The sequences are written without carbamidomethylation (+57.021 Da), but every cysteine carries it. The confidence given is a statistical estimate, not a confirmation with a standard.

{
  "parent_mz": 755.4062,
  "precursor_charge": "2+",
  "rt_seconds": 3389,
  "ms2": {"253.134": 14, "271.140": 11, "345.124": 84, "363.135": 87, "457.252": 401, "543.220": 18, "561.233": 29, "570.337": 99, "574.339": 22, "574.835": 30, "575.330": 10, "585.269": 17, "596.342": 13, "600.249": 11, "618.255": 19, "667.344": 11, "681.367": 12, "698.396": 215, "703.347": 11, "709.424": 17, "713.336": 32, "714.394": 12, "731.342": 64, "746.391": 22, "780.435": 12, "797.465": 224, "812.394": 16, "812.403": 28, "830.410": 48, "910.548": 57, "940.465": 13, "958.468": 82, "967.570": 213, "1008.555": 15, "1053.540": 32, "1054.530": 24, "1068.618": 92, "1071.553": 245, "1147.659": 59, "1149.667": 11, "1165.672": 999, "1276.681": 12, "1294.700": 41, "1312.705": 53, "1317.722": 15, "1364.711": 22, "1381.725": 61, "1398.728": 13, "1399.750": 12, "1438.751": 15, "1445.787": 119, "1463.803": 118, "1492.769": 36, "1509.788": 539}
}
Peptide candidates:
* AGS[Dehydrated]M[Oxidation]PTGLVQIPNAR | fairly high
Error: +13.8 ppm
Bonds covered: 11 of 14
Neutral mass: 1508.798 Da
Residues whose order the peaks leave open: P12-R15
Annotated peaks: b_4 = 345.124; y_4 = 457.252; b_6 = 543.220; y_5 = 570.337; y_11-H2O^2 = 574.339; int. PTGLVQ = 596.342; b_7 = 600.249; y_6-NH3 = 681.367; y_6 = 698.396; b_8 = 713.336; p-H2O^2 = 746.391; y_7-NH3 = 780.435; y_7 = 797.465; b_9 = 812.394; y_8 = 910.548; b_10 = 940.465; y_9 = 967.570; b_11 = 1053.540; y_10 = 1068.618; y_11-H2O = 1147.659; y_11 = 1165.672; y_12-H2O = 1294.700; y_12 = 1312.705; y_13-CH4SO = 1317.722; y_13-NH3 = 1364.711; y_13 = 1381.725; y_14 = 1438.751; p = 1509.788

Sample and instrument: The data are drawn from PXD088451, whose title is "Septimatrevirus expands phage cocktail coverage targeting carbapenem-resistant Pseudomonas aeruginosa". Septimatrevirus and Pbunavirus phages were isolated and characterized for host range against carbapenem-resistant Pseudomonas aeruginosa, cytotoxicity and cocktail stability. Proteomics was used to characterize a purified phage preparation (virion proteins); a single run is deposited. Cleaved with trypsin. Which instrument? timsTOF HT.